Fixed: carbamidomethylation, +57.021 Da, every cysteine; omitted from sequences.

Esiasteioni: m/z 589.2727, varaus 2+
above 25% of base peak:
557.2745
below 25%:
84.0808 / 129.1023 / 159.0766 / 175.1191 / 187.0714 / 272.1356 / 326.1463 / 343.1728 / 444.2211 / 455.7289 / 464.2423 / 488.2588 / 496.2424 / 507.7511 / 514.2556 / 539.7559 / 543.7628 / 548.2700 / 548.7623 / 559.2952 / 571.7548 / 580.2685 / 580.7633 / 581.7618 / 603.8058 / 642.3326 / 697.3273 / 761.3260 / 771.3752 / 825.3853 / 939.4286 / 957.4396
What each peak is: nothing assigned
Peptide call: unassigned
Observed mass: 1176.531 Da

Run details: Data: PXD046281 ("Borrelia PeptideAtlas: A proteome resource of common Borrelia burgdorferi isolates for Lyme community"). Origin (species): Borreliella burgdorferi. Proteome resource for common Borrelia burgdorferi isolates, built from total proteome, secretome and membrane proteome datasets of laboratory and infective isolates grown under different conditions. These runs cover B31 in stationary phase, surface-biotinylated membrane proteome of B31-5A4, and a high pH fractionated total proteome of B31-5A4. The sample: run type: fraction series; strain: B31-5A4; extract: total proteome, high pH reversed-phase fractionation; fraction: fraction 7.